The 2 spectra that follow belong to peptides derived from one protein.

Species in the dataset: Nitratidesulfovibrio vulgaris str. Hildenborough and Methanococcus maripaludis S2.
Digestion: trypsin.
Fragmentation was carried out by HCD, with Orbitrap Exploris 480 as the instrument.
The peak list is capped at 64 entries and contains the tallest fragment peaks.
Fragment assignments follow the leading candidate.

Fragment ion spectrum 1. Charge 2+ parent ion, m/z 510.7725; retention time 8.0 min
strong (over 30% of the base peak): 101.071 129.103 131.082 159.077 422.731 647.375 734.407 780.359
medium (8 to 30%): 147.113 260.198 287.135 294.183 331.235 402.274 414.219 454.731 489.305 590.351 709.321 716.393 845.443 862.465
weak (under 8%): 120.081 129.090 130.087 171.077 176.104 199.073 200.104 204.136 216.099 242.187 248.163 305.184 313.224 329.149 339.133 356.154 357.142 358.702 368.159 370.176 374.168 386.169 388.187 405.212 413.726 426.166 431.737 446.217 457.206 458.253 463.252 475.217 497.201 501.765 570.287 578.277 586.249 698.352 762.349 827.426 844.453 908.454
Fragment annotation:
147.113	y1
260.198	y2
331.235	y3
402.274	y4
489.305	y5
590.351	y6
647.375	y7
734.407	y8
862.465	y9
431.737	y9++
159.077	b2
287.135	b3
374.168	b4
129.103	y1-H2O
130.087	y1-NH3
242.187	y2-H2O
313.224	y3-H2O
716.393	y8-H2O
358.702	y8-H2O++
844.453	y9-H2O
845.443	y9-NH3
422.731	y9-H2O++
458.253	y10-H2O++
356.154	b4-H2O
357.142	b4-NH3
131.082	a2
501.765	p-H2O++
200.104	internal-AQ
216.099	internal-QS
101.071	imm Q
Match: SAQSGTSAALK 99%

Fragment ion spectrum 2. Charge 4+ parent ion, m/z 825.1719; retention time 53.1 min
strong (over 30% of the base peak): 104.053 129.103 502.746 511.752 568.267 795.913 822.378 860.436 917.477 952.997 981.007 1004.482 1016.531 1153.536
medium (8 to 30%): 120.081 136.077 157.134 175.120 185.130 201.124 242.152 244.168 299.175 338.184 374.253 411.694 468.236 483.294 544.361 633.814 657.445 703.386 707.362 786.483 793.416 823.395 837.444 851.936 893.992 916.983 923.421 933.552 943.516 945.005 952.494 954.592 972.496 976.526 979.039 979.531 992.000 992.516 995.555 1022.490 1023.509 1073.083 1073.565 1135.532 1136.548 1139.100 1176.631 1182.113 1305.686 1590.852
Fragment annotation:
175.120	y1
374.253	y3
544.361	y5
657.445	y6
786.483	y7
933.552	y8
1176.631	y10
1305.686	y11
795.913	y14++
860.436	y15++
916.983	y16++
952.494	y17++
981.007	y18++
1016.531	y19++
1182.113	y22++
338.184	b3
822.378	b8
411.694	b8++
468.236	b9++
1022.490	b10
511.752	b10++
1153.536	b11
633.814	b12++
972.496	y18-NH3++
1004.482	b10-H2O
502.746	b10-H2O++
1135.532	b11-H2O
568.267	b11-H2O++
157.134	internal-LA-CO
185.130	internal-LA
201.124	internal-TV
242.152	internal-LAG
104.053	imm M
120.081	imm F
917.477	y16++ 13C
952.997	y17++ 13C
Match: HTVPNSADLSMLAGALEGEVENEFELGLAKR 99%

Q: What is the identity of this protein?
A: Heterodisulfide reductase, putative (DVU_0848, Q72DT1, Nitratidesulfovibrio vulgaris).

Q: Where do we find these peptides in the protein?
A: HTVPNSADLSMLAGALEGEVENEFELGLAKR (99-129), SAQSGTSAALK (394-404).

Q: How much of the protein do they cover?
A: A total of 42 of 412 residues (10%).